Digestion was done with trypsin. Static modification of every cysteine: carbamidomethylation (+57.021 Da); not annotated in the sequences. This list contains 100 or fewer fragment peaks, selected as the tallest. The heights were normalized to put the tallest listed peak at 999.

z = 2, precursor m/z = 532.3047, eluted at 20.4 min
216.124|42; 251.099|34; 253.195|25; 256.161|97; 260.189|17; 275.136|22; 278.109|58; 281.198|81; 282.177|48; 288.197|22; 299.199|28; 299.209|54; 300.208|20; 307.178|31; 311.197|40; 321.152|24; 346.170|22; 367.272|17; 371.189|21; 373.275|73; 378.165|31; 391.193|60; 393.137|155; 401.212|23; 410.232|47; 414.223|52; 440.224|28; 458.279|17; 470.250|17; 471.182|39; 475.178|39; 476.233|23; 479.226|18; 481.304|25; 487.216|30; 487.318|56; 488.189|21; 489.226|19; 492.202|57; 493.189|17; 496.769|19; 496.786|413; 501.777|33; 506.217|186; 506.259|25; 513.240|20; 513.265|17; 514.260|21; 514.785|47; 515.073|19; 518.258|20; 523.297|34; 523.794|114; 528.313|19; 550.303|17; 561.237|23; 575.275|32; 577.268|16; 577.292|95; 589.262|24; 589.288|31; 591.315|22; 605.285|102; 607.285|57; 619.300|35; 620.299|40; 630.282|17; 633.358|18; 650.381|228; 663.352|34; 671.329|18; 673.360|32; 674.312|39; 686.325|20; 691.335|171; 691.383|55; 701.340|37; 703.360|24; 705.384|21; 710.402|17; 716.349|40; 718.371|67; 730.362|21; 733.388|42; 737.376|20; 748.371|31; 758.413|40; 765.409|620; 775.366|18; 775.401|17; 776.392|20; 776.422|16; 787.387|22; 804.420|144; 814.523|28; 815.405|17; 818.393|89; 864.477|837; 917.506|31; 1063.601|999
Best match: AKVDYNLLK - 0.99
Elemental formula: C49H82N12O14
Precursor mass error: -11.7 ppm
Backbone bonds with an ion: 8 of 8
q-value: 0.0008
Stretches of unproven order: none
Fragment matches: 278.11: internal YN | 281.20: b3-18 | 282.18: b3-17 | 299.21: b3 | 346.17: b6^2+ | 373.28: y3 | 378.17: internal VDY | 391.19: internal YNL | 393.14: internal DYN | 487.32: y4 | 492.20: internal VDYN | 496.79: y8^2+ | 506.22: internal DYNL | 506.26: internal KVDY | 523.30: precursor-18^2+ | 523.79: precursor-17^2+ | 577.29: b5 | 633.36: y5-17 | 650.38: y5 | 674.31: b6-17 | 691.34: b6 | 748.37: y6-17 | 765.41: y6 | 776.42: a7 | 787.39: b7-17 | 804.42: b7 | 864.48: y7 | 917.51: b8 | 1063.60: precursor